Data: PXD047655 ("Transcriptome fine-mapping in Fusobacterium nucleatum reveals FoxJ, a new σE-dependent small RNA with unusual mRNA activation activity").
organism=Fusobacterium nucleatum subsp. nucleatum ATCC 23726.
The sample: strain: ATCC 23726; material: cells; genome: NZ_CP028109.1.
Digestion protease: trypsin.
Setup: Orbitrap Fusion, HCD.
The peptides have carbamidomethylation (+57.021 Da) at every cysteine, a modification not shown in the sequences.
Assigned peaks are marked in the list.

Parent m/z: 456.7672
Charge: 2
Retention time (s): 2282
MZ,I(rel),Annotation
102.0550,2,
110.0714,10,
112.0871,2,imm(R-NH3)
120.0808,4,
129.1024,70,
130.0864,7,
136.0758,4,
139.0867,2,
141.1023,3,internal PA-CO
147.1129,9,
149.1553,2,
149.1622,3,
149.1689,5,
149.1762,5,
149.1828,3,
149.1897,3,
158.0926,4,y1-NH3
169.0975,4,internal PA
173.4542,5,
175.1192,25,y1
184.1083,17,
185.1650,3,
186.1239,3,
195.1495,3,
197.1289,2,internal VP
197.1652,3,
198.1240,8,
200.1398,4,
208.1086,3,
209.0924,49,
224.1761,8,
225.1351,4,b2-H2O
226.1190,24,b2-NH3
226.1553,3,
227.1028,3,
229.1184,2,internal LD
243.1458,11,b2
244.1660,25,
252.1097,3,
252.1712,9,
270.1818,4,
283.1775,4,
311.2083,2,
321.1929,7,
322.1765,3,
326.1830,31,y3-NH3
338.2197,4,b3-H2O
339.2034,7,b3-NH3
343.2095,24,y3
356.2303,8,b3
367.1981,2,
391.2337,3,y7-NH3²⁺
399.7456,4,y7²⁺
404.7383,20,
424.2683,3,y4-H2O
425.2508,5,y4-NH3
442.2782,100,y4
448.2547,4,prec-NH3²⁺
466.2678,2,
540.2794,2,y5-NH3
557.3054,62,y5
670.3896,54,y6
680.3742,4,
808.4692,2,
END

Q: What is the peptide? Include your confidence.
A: NKLDVPAR [99%]